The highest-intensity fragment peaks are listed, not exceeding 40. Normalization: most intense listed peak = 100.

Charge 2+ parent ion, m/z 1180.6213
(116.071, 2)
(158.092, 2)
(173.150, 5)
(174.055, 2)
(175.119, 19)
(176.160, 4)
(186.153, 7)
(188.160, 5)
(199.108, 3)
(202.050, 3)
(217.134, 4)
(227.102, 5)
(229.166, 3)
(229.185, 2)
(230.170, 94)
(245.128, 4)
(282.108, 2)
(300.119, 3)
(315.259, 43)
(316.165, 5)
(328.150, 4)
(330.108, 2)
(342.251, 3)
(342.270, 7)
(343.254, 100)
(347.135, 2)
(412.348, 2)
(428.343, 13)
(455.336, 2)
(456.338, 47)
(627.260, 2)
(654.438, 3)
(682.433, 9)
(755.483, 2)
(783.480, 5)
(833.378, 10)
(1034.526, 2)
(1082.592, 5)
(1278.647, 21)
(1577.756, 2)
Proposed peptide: [TMT6plex]-LLPETPSDPFAIW[Dioxidation]QITDR
Reliability: long shot, 35%
Other candidates: -
Observed mass: 2359.228 Da
Assigned peaks: y1 +R = 175.119, y8 = 1034.526, y10 +PF = 1278.647, y13 +PSD = 1577.756, b1 +[TMT6plex]-L = 343.254, b2 +L = 456.338, b4 +PE = 682.433, b5 +T = 783.480, b8 +PSD = 1082.592, y1-NH3 = 158.092, y6-NH3 = 833.378, a1 = 315.259, a2 = 428.343, a4 = 654.438, a5 = 755.483, internal-TP = 199.108, internal-PF-CO = 217.134, internal-PE = 227.102, internal-PF = 245.128, internal-PSD-H2O = 282.108, internal-PSD = 300.119, internal-PFA = 316.165, internal-PET = 328.150, internal-W[Dioxidation]Q = 347.135, internal-PETPSD = 627.260, tag ion = 230.170

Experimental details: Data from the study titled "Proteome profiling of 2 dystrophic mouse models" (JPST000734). Source species: Mus musculus. Digestion protease: trypsin. Data were collected with HCD fragmentation on Q Exactive.